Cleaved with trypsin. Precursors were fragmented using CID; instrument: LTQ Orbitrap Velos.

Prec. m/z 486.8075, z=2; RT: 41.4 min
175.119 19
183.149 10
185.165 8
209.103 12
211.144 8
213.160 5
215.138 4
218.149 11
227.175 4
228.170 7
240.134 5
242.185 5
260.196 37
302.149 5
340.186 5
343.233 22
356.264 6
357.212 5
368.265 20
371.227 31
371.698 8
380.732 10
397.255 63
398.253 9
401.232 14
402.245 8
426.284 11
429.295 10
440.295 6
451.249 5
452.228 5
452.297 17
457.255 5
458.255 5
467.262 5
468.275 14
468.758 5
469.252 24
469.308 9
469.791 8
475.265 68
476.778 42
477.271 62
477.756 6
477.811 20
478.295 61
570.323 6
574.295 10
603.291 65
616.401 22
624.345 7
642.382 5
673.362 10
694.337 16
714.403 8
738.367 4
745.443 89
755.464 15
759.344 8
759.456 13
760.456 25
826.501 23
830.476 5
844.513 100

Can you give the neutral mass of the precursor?
From (m/z − 1.00728) × 2 we get 971.600 Da.

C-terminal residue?
Lysine, i.e. K.

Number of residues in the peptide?
The peptide has 9 residues.

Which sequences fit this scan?
1. KVQ(deam)TALIAK | very strong

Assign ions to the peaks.
211.144 = b2-17, 218.149 = y2, 228.170 = b2, 340.186 = b3-17, 357.212 = b3, 458.255 = b4, 478.295 = p-17^2, 616.401 = y6, 642.382 = b6, 745.443 = y7, 755.464 = b7, 826.501 = b8, 844.513 = y8

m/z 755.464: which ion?
m/z 755.464 is identified as b7, representing the first 7 residues (KVQTALI), charge 1+.

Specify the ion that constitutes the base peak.
The signal at m/z 844.513 corresponds to y8, namely the last 8 residues (VQTALIAK), charge 1+.

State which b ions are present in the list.
b2, b3, b4, b6, b7 and b8.

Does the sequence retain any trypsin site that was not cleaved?
1, namely after K1.